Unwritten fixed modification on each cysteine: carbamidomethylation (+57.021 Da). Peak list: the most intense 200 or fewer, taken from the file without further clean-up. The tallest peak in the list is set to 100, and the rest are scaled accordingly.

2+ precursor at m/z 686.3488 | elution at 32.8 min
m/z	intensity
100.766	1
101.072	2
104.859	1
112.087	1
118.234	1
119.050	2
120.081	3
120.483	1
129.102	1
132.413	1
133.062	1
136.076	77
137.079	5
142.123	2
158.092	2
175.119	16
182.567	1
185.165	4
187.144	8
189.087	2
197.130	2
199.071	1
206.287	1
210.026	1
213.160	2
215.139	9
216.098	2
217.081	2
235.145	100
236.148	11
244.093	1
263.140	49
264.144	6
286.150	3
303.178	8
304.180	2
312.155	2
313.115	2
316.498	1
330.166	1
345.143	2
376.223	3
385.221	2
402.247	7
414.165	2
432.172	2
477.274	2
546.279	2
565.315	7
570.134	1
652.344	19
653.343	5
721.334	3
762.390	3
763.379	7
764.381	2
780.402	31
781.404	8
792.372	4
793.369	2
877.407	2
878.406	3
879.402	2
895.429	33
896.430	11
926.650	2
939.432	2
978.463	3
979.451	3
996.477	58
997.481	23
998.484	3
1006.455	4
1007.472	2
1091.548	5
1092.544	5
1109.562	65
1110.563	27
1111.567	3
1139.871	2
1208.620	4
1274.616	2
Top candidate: YVLTDQSYVQR
How sure: 99%
Mods: none
Mass error: +0.0 ppm
Share of listed intensity explained: 93%
Cleavages seen: 10 of 10
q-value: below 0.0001
Precursor neutral mass: 1370.683 Da
Order not fixed by the main ion series: none
Fragment ions:
| m/z | ion |
|---|---|
| 101.07 | immonium Q |
| 112.09 | immonium R-NH3 |
| 136.08 | immonium Y |
| 137.08 | immonium Y iso1 |
| 158.09 | y_1-NH3 |
| 175.12 | y_1 |
| 185.17 | internal VL-CO |
| 187.14 | internal LT-CO |
| 189.09 | internal TD-CO |
| 197.13 | internal LT-H2O |
| 199.07 | internal TD-H2O |
| 213.16 | internal VL |
| 215.14 | internal LT |
| 216.10 | internal QS |
| 217.08 | internal TD |
| 235.15 | a_2 |
| 236.15 | a_2 iso1 |
| 244.09 | internal DQ |
| 263.14 | b_2 |
| 264.14 | b_2 iso1 |
| 286.15 | y_2-NH3 |
| 303.18 | y_2 |
| 304.18 | y_2 iso1 |
| 312.16 | internal LTD-H2O |
| 330.17 | internal LTD |
| 345.14 | internal TDQ |
| 376.22 | b_3 |
| 385.22 | y_3-NH3 |
| 402.25 | y_3 |
| 432.17 | internal TDQS |
| 477.27 | b_4 |
| 546.28 | y_9-H2O++ |
| 565.32 | y_4 |
| 652.34 | y_5 |
| 653.34 | y_5 iso1 |
| 762.39 | y_6-H2O |
| 763.38 | y_6-NH3 |
| 764.38 | y_6-NH3 iso1 |
| 780.40 | y_6 |
| 781.40 | y_6 iso1 |
| 878.41 | y_7-NH3 |
| 879.40 | y_7-NH3 iso1 |
| 895.43 | y_7 |
| 896.43 | y_7 iso1 |
| 978.46 | y_8-H2O |
| 979.45 | y_8-NH3 |
| 996.48 | y_8 |
| 997.48 | y_8 iso1 |
| 998.48 | y_8 iso2 |
| 1091.55 | y_9-H2O |
| 1092.54 | y_9-H2O iso1 |
| 1109.56 | y_9 |
| 1110.56 | y_9 iso1 |
| 1111.57 | y_9 iso2 |
| 1208.62 | y_10 |

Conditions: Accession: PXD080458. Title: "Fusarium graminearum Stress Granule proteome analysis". Species sampled: Fusarium graminearum. Proteins were cut into peptides with trypsin. The peptides were measured on Q Exactive.